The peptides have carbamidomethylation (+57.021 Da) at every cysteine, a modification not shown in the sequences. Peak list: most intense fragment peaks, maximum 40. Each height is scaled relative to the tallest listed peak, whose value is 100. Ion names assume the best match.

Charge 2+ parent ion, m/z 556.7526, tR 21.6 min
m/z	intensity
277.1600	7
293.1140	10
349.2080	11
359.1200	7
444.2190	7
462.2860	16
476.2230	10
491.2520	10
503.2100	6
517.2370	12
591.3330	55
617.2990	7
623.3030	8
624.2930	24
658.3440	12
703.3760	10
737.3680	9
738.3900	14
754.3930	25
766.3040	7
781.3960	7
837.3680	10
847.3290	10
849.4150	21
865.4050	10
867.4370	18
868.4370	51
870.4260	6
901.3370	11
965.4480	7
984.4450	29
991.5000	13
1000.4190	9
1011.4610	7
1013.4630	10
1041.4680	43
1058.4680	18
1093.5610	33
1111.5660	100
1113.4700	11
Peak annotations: {"y3 +TTK": 349.2080, "y4 +L": 462.2860, "y5 +E": 591.3330, "y6 +Y": 754.3930, "y8 +DD": 984.4450, "y9 +G": 1041.4680, "b4": 359.1200, "y6-NH3": 737.3680}
Leading candidate: AGDDYELTTK
Certainty: 0.99
Chemical formula: C47H73N11O20 | Calculated monoisotopic mass: 1111.5033 Da | Precursor error: -11.4 ppm | Cleavages seen: 6 of 9 | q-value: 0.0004 | Neutral mass: 1111.491 Da | Residues whose order the peaks leave open: T8-K10

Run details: The sample was digested using trypsin. The measurements were made on timsTOF Pro.